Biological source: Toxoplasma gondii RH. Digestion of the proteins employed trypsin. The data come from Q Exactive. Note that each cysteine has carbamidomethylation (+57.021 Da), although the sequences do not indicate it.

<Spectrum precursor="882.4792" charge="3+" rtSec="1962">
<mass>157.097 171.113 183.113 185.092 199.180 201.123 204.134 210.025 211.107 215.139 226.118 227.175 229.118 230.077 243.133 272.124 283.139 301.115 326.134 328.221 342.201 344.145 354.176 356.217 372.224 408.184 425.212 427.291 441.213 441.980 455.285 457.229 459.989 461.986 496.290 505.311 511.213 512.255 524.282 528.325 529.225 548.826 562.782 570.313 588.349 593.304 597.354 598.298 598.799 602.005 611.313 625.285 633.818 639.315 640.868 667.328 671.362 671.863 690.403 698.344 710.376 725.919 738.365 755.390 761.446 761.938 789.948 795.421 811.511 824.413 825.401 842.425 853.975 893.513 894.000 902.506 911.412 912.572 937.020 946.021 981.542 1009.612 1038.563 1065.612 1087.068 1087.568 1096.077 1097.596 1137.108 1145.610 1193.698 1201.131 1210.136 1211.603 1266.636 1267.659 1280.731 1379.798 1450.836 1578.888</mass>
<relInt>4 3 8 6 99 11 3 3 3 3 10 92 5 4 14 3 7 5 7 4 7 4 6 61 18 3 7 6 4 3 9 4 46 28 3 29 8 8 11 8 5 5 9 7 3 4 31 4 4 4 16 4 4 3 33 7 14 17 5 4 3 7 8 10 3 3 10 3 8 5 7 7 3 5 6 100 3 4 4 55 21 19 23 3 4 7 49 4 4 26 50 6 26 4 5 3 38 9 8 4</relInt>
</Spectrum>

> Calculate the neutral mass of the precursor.
A neutral mass of 2644.416 Da follows from (m/z − 1.00728) × 3.

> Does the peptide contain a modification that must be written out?
No, there is none to report.

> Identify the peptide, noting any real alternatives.
1. LLEVDNASPQGAAVSPSPTGILRPAGK (99%)

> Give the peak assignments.
157.10 internal SP-28 | 171.11 internal AV | 185.09 internal SP | 199.18 a2 | 201.12 internal EV-28 | 204.13 y2 | 211.11 internal EV-18 | 215.14 internal LE-28 | 226.12 internal PQ | 227.18 b2 | 229.12 internal EV | 230.08 internal DN | 243.13 internal LE | 272.12 internal SPS | 283.14 internal PQG | 301.12 internal DNA | 326.13 internal EVD-18 | 328.22 a3 | 342.20 internal LEV | 344.15 internal EVD | 354.18 internal PQGA | 356.22 b3 | 372.22 y4 | 425.21 internal PQGAA | 427.29 a4 | 455.29 b4 | 457.23 internal LEVD | 505.31 y10^2+ | 524.28 internal PQGAAV | 528.33 y5 | 548.83 y11^2+ | 570.31 b5 | 588.35 y12-18^2+ | 597.35 y12^2+ | 640.87 y13^2+ | 667.33 b6-17 | 690.40 y14^2+ | 725.92 y15^2+ | 738.37 b7-17 | 755.39 b7 | 761.45 y16^2+ | 789.95 y17^2+ | 811.51 y8 | 824.41 b8-18 | 825.40 b8-17 | 842.43 b8 | 853.98 y18^2+ | 894.00 y19-17^2+ | 902.51 y19^2+ | 937.02 y20-18^2+ | 946.02 y20^2+ | 981.54 y21^2+ | 1009.61 y10 | 1038.56 y22^2+ | 1087.07 y23-18^2+ | 1087.57 y23-17^2+ | 1096.08 y23^2+ | 1145.61 y24^2+ | 1193.70 y12 | 1201.13 y25-18^2+ | 1210.14 y25^2+ | 1266.64 b13 | 1280.73 y13 | 1379.80 y14 | 1450.84 y15 | 1578.89 y17

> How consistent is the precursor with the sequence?
The theoretical value, m/z 882.4801, yields a relative error of -1.0 ppm.